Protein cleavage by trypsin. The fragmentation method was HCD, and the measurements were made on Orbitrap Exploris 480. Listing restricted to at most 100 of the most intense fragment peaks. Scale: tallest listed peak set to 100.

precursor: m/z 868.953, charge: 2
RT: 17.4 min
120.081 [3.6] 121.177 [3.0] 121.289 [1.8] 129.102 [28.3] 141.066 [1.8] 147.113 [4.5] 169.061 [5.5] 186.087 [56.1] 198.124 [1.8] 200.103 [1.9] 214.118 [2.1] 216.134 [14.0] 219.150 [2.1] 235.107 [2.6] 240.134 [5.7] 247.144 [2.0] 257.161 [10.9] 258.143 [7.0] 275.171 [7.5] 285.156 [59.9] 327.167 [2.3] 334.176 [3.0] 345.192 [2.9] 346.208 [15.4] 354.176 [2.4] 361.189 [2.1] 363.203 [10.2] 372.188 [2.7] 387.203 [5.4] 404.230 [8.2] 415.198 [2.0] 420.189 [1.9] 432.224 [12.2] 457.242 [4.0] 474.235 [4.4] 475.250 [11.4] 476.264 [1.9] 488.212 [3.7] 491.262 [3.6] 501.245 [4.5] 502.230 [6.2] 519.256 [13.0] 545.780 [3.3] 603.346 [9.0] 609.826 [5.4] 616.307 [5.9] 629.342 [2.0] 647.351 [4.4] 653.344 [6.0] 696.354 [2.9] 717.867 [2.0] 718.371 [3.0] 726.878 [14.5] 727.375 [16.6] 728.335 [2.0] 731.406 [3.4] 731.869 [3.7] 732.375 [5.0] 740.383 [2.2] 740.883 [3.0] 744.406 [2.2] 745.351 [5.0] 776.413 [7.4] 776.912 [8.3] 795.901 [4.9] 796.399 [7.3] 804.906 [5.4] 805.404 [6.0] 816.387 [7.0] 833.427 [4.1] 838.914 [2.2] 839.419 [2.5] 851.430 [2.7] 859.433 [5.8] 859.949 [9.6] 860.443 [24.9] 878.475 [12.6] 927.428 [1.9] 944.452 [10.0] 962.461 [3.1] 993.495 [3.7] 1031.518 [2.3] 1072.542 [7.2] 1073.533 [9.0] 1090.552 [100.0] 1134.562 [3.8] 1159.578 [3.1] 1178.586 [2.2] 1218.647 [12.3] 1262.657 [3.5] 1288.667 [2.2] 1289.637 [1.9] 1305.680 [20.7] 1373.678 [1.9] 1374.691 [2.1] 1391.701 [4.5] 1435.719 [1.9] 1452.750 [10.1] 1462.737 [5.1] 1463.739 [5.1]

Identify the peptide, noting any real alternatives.
1. ANVFSKPDFQKEAQK, probability 0.99

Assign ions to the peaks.
| m/z | ion |
|---|---|
| 120.08 | imm. F |
| 129.10 | y1-H2O |
| 147.11 | y1 |
| 169.06 | b2-NH3 |
| 186.09 | b2 |
| 198.12 | internal SK-H2O |
| 200.10 | internal AQ |
| 214.12 | internal NV |
| 216.13 | internal SK |
| 219.15 | internal VF-CO |
| 235.11 | internal FS |
| 247.14 | internal VF |
| 257.16 | a3 |
| 258.14 | y2-NH3 |
| 275.17 | y2 |
| 285.16 | b3 |
| 334.18 | internal VFS |
| 345.19 | internal FSK-H2O |
| 346.21 | y3 |
| 361.19 | internal NVF |
| 363.20 | internal FSK |
| 404.23 | a4 |
| 415.20 | b4-NH3 |
| 432.22 | b4 |
| 457.24 | y4-H2O |
| 475.25 | y4 |
| 488.21 | internal PDFQ |
| 491.26 | a5 |
| 501.25 | b5-H2O |
| 502.23 | b5-NH3 |
| 519.26 | b5 |
| 545.78 | y9++ |
| 603.35 | y5 |
| 609.83 | y10++ |
| 616.31 | internal PDFQK |
| 629.34 | b6-H2O |
| 647.35 | b6 |
| 653.34 | y11++ |
| 696.35 | b12++ |
| 717.87 | y12-H2O++ |
| 718.37 | y12-NH3++ |
| 726.88 | y12++ |
| 727.38 | b7-NH3 |
| 731.41 | y6 |
| 731.87 | b13++ |
| 732.38 | b13++ 13C |
| 744.41 | b7 |
| 745.35 | internal PDFQKE |
| 776.41 | y13++ |
| 776.91 | y13++ 13C |
| 795.90 | b14++ |
| 796.40 | b14++ 13C |
| 833.43 | y14++ |
| 859.43 | b8 |
| 859.95 | p-H2O++ |
| 860.44 | p-NH3++ |
| 878.48 | y7 |
| 993.50 | y8 |
| 1072.54 | y9-H2O |
| 1073.53 | y9-NH3 |
| 1090.55 | y9 |
| 1134.56 | b10 |
| 1218.65 | y10 |
| 1262.66 | b11 |
| 1305.68 | y11 |
| 1373.68 | b12-H2O |
| 1374.69 | b12-H2O 13C |
| 1391.70 | b12 |
| 1435.72 | y12-NH3 |
| 1452.75 | y12 |
| 1462.74 | b13 |
| 1463.74 | b13 13C |